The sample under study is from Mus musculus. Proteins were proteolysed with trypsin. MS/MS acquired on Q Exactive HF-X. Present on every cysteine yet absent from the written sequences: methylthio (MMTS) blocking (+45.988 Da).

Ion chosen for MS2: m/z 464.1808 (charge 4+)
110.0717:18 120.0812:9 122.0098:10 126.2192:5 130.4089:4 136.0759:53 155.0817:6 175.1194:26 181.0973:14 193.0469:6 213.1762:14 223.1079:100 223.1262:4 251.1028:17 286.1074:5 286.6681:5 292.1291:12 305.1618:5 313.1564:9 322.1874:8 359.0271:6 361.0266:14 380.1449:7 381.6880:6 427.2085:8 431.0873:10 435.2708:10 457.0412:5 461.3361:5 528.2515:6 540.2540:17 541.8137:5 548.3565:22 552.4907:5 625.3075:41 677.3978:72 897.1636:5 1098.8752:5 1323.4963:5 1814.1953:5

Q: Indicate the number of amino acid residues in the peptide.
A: Number of residues: 15.

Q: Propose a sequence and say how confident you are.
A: YQCACNPGYHPTHDR
Match confidence: confident

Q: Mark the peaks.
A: 175.1194 y1; 427.2085 y3; 528.2515 y4; 625.3075 y5; 313.1564 y5^2+; 381.6880 y6^2+; 540.2540 y9^2+; 292.1291 b2; 110.0717 imm. H; 136.0759 imm. Y
Another precursor seems to contribute: SYEIIFR (2+, m/z 464.25): 251.1028 b2; 322.1874 y2; 380.1449 b3; 435.2708 y3; 548.3565 y4; 677.3978 y5